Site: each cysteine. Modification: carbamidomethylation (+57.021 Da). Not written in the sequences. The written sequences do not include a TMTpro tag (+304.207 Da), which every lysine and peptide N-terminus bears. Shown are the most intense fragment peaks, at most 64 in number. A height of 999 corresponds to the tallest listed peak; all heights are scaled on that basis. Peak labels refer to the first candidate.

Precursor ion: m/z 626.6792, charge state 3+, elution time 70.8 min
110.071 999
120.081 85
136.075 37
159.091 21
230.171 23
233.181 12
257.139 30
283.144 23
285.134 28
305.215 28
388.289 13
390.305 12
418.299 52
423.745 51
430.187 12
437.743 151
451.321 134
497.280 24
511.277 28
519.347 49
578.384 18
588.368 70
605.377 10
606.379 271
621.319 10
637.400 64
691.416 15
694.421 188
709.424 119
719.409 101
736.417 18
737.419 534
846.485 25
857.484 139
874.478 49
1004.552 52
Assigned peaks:
  110.071 imm. H
  120.081 imm. F
  136.075 imm. Y
  159.091 imm. W
  257.139 internal-HF-CO
  285.134 internal-HF
  305.215 intact tag
  390.305 a1
  418.299 b1
  437.743 b5 2+
  451.321 y1
  511.277 b6 2+
  519.347 b2
  578.384 a3
  588.368 b3-H2O
  606.379 b3
  621.319 b8 2+
  637.400 y2
  694.421 y3
  709.424 a4
  719.409 b4-H2O
  737.419 b4
  846.485 a5
  857.484 y4
  874.478 b5
  1004.552 y5
Proposed sequence: LTSMHFYGWK - firm
Theoretical neutral mass: 1877.0155 Da
Intensity explained: 94%
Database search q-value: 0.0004
Organism: Homo sapiens
Observed mass: 1877.016 Da

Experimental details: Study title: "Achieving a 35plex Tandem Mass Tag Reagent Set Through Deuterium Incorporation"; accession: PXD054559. Material from Homo sapiens was analysed. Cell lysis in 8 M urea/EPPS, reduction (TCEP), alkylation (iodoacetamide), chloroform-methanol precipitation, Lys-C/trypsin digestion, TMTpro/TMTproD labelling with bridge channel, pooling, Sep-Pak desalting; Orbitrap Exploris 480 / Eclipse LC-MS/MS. The sample: material: cells. The protease used was trypsin. Fragmentation mode: HCD.